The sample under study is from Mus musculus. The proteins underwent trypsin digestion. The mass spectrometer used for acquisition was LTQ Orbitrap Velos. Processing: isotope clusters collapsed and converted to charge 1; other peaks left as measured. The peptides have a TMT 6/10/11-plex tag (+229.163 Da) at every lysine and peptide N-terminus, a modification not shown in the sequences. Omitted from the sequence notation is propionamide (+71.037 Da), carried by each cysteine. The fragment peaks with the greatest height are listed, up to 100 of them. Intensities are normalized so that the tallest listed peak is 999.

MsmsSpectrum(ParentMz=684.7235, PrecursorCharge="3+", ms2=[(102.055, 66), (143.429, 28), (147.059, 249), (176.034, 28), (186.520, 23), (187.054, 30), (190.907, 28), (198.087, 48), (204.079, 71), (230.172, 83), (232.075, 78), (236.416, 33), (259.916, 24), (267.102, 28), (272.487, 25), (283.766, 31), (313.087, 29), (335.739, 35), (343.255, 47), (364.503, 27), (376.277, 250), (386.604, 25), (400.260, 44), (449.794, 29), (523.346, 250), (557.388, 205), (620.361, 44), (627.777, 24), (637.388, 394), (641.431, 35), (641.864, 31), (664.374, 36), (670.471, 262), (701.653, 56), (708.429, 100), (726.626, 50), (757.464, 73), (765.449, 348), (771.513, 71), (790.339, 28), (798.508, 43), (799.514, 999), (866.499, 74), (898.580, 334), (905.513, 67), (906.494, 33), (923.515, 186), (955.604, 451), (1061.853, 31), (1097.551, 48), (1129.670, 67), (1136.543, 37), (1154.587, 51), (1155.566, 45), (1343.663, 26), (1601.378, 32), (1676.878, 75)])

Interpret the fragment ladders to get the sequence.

The uncharged mass of the precursor at m/z 684.7235 (3+) is 2051.149 Da.

Stepping through the y ions from the C-terminus, beginning from water plus a proton (19.018):
y1 376.277: +357.259 = K(+229.16)
y2 523.346: +147.069 = F
y3 637.388: +114.042 = N
y4 708.429: +71.041 = A
y5 765.449: +57.020 = G
y6 866.499: +101.050 = T
y7 923.515: +57.016 = G
y8 1097.551: +174.036 = C(+71.04)
y9 1154.587: +57.036 = G
Difference between MH+ and the last y ion: 897.57 = residues not identified by this step

Take a proton (1.007) as the start and read the b series from the N-terminus:
b1 343.255: +342.248 = L/I with the terminal +229.16
b3 557.388: +214.133 = a mass that would fit L/I + T
b4 670.471: +113.083 = L/I
b5 799.514: +129.043 = E
b6 898.580: +99.066 = V
b7 955.604: +57.024 = G
b ion 1676.878: +721.274 = residues not identified by this step
Final b -> MH+ less water: 357.27 = K(+229.16)

Reading, N- to C-terminus: L[214.133]LEVGCGTGANFK (unresolved stretches are given as masses). Any L could be I.

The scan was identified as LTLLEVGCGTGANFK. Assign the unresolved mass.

214.133: TL, 214.132 by calculation
Total: 2051.149 Da calculated, 2051.149 Da from the precursor.

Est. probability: 99%
Marked peaks:
  102.06 immonium E
  204.08 GC-CO internal
  230.17 intact tag
  232.08 GC internal
  343.26 b1
  376.28 y1
  523.35 y2
  557.39 b3
  620.36 y3-NH3
  637.39 y3
  670.47 b4
  708.43 y4
  765.45 y5
  799.51 b5
  866.50 y6
  898.58 b6
  905.51 y7-H2O
  906.49 y7-NH3
  923.52 y7
  955.60 b7
  1097.55 y8
  1154.59 y9
  1676.88 b14